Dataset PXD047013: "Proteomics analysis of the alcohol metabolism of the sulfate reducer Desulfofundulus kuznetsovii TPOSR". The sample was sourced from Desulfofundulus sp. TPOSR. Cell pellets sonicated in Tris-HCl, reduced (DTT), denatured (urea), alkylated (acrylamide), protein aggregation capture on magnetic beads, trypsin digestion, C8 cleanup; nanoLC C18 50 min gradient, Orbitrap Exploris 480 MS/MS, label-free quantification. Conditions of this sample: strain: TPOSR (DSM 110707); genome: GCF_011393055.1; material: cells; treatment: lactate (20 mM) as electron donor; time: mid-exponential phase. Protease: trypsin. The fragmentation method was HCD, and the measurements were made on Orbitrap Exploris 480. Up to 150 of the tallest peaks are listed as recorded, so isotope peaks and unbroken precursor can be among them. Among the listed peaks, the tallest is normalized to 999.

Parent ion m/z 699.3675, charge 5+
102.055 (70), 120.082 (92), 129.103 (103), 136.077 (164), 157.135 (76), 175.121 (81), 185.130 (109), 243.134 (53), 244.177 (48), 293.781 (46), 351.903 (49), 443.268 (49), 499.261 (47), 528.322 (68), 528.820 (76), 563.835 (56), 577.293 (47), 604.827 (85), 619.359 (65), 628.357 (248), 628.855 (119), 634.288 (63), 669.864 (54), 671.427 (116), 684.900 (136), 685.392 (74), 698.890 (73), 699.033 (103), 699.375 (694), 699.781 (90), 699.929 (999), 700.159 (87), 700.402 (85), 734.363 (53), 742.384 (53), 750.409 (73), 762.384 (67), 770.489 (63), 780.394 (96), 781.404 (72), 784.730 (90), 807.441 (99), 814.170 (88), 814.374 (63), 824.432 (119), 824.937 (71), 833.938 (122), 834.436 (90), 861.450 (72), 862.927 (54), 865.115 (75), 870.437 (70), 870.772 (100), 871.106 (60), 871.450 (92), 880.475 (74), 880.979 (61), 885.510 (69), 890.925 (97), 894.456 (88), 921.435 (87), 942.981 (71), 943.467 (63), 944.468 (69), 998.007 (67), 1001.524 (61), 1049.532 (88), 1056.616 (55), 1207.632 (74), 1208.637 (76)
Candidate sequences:
* VKALPDGM(+15.99)GFNALTGEYVNMIEAGIVDPAKVTR [0.85]
Mods: oxidation on M8
Calculated monoisotopic mass: 3491.7793 Da
Precursor mass error: +6.3 ppm
Share of listed intensity explained: 23%
Protein: Chaperonin GroEL (groEL, A0A1M6E6S5)
Precursor neutral mass: 3491.801 Da
Residues the ladder does not order: V1-Y17, G24-I25, V26-D27, P28-T32
Identified fragments: 102.06 -> imm(E), 120.08 -> imm(F), 136.08 -> imm(Y), 175.12 -> y1, 443.27 -> y8 2+, 528.32 -> y10 2+, 528.82 -> y10 2+ iso1, 563.84 -> y11 2+, 619.36 -> y12-H2O 2+, 628.36 -> y12 2+, 628.86 -> y12 2+ iso1, 671.43 -> y6, 684.90 -> y13 2+, 750.41 -> y14 2+, 807.44 -> y15 2+, 885.51 -> y8, 890.93 -> b17 2+